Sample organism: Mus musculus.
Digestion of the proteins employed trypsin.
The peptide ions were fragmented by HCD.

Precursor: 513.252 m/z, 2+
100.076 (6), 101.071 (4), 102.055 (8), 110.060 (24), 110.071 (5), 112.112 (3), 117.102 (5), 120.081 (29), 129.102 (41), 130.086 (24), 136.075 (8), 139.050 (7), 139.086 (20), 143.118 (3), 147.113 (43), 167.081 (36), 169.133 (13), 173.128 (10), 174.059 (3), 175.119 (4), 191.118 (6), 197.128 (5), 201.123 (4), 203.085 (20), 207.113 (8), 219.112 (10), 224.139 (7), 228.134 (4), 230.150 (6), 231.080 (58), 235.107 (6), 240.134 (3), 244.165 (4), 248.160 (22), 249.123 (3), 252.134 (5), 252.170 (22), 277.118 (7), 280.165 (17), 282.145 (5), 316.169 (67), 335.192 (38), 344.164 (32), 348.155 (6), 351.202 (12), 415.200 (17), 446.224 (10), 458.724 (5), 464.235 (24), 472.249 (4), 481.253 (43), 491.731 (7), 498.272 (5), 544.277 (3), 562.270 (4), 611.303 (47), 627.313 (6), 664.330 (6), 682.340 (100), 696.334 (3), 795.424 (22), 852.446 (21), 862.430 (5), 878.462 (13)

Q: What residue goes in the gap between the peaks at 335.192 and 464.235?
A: The difference is 129.043, which corresponds to glutamate (E), residue mass 129.043.

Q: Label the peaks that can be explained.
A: 682.340 (y6); 316.169 (a3); 231.080 (b2); 611.303 (y5); 147.113 (y1); 481.253 (precursor-CH4SO++); 129.102 (y1-H2O); 335.192 (y3); 167.081 (b2-CH4SO); 344.164 (b3); 120.081 (F immonium); 464.235 (y4); 130.086 (y1-NH3); 248.160 (y2); 795.424 (y7); 852.446 (y8); 203.085 (a2); 415.200 (b4); 280.165 (b3-CH4SO); 351.202 (b4-CH4SO); 446.224 (y4-H2O); 219.112 (int. AF); 102.055 (E immonium); 277.118 (int. FE); 191.118 (int. AF-CO); 664.330 (y6-H2O); 230.150 (y2-H2O); 348.155 (int. AFE); 627.313 (b6-CH4SO); 498.272 (b5-CH4SO); 562.270 (b5); 174.059 (b1); 249.123 (int. FE-CO)

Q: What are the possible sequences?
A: (+26)-M(ox)GLAFESTK (0.90)